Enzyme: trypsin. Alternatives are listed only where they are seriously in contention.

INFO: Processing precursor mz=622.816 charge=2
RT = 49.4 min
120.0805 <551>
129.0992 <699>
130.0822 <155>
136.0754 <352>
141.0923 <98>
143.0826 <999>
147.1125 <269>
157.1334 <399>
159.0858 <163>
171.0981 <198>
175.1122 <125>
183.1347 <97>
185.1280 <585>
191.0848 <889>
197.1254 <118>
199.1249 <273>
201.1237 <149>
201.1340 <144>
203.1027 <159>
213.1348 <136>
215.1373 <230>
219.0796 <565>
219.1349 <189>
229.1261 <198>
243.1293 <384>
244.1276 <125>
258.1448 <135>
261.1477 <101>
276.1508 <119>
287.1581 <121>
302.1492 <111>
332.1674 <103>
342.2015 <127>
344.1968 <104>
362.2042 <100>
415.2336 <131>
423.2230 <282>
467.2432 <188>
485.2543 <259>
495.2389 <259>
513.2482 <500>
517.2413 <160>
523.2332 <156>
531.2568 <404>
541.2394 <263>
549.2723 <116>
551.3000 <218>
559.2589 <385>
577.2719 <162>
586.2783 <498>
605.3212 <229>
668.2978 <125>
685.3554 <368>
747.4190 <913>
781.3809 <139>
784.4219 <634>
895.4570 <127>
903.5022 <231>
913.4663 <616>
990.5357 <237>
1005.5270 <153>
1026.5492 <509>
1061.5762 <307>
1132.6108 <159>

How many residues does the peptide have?
It has 10 residues.

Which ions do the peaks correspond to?
- immonium F, 120.0805
- immonium Y, 136.0754
- y1, 147.1125
- a2, 191.0848
- b2, 219.0796
- y2-H2O, 258.1448
- b3, 332.1674
- int(LEV), 342.2015
- int(VVY), 362.2042
- y3, 423.2230
- y5, 685.3554
- y6, 784.4219
- y7-H2O, 895.4570
- y7, 913.4663
- y8, 1026.5492

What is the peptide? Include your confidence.
SMLEVVYFEK
Confidence: near certain

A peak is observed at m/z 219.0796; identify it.
The ion observed at m/z 219.0796 is b2. It represents the first 2 residues (SM), charge 1+.

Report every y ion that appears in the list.
y1, y3, y5, y6, y7 and y8.